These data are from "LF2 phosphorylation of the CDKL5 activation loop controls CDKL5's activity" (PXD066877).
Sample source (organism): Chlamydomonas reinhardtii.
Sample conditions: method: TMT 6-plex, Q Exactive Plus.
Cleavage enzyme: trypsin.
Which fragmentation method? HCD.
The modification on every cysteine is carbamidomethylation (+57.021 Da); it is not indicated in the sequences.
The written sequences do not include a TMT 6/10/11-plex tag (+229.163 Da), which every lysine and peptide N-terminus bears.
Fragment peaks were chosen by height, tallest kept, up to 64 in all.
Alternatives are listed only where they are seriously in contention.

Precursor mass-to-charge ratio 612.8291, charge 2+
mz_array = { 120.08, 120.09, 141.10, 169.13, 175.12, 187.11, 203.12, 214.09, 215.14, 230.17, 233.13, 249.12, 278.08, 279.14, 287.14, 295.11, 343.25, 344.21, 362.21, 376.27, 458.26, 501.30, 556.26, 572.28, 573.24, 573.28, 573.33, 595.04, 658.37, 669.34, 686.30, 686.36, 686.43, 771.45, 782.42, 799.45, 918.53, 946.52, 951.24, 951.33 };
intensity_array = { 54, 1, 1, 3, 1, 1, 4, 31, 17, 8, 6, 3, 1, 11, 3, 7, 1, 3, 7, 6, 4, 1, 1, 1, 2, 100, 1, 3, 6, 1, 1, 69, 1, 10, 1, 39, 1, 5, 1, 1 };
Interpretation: NNDLIFM[+15.9949]L [99%]
Calculated mass: 1223.6423 Da; Intensity explained: 82%; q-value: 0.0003; From protein: Radial spoke head protein 9 homolog (RSP9, Q27YU5); Position in protein: 262-269; Protein's organism: Chlamydomonas reinhardtii; Observed mass: 1223.644 Da
Fragment matches:
Imm-F	120.08
y2-CH4SO	215.14
cleaved tag	230.17
y2	279.14
internal-FM[+15.9949]	295.11
b1	344.21
y3-CH4SO	362.21
b2	458.26
b3-NH3	556.26
b3	573.28
a4	658.37
b4-NH3	669.34
b4	686.36
a5	771.45
b5-NH3	782.42
b5	799.45
a6	918.53
b6	946.52